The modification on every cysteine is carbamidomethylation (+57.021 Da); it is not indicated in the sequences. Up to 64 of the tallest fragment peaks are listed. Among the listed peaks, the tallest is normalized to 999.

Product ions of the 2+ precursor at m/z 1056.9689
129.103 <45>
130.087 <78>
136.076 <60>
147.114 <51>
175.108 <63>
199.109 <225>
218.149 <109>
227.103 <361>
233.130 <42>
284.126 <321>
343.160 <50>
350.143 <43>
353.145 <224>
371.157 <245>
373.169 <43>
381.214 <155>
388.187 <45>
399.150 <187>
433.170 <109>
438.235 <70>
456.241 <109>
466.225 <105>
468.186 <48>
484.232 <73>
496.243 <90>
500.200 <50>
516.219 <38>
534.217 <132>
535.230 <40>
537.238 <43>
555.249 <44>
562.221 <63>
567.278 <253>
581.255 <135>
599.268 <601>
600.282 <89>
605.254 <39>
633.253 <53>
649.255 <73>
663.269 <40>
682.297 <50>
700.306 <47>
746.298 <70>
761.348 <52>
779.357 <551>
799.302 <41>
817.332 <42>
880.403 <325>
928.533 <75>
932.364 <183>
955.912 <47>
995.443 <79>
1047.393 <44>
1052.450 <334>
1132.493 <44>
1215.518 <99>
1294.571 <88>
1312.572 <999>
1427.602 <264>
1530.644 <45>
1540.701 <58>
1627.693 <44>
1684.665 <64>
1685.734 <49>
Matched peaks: 129.103 is y1-18, 130.087 is y1-17, 136.076 is Imm-Y, 147.114 is y1, 175.108 is a2, 199.109 is internal TP, 218.149 is y2, 227.103 is internal PE, 284.126 is internal PEG, 371.157 is internal PEGS, 381.214 is y3, 399.150 is internal PDAD, 433.170 is internal DPYG, 496.243 is y4, 534.217 is internal PYGDT, 555.249 is b6-18, 567.278 is y5, 599.268 is y11-18^2, 633.253 is internal PDADYA, 682.297 is y6, 761.348 is y7-18, 779.357 is y7, 880.403 is y8, 955.912 is y18^2, 995.443 is y9, 1052.450 is y10, 1215.518 is y11, 1294.571 is y12-18, 1312.572 is y12, 1427.602 is y13, 1540.701 is y14, 1627.693 is y15
Assignment: TTPEGSIDPYGDTPDADYAK
Conf.: very high
Not ruled out: n/a
Modifications: none
Calculated monoisotopic mass: 2111.9171 Da
Share of listed intensity explained: 74%
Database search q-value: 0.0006
Observed mass: 2111.923 Da

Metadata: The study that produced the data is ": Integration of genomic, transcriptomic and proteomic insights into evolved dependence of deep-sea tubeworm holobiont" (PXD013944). Sample details: organism: Paraescarpia echinospica with endosymbiont; material: trophosome; setting: deep-sea cold seep. Proteolysis: trypsin. Spectra from LTQ Orbitrap.